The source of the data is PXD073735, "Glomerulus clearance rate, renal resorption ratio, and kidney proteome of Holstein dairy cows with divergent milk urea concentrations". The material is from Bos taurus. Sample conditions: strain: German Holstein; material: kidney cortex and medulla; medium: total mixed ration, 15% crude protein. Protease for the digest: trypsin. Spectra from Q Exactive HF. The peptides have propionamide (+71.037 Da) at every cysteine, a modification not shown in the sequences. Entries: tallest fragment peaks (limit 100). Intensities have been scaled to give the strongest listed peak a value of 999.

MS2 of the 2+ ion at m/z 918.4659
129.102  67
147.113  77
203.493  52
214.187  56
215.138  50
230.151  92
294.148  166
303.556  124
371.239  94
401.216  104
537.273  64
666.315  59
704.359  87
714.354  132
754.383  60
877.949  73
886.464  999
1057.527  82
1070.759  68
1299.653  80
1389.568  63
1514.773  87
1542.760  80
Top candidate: TIRPMDIETIEGSVM[Oxidation]K
Confidence: near certain, 99%
PTMs: oxidation on M15
Chemical formula: C77H134N20O27S2
Precursor mass error: +0.2 ppm
Share of listed intensity explained: 76%
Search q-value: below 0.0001
Precursor neutral mass: 1834.917 Da
Peak identities: 886.464 p-CH4SO++, 294.148 y2, 714.354 b6, 371.239 b3, 230.151 y2-CH4SO, 1514.773 a14, 1057.527 b9, 1299.653 b11, 1542.760 b14, 147.113 y1, 129.102 y1-H2O, 537.273 y5, 666.315 y6, 215.138 b2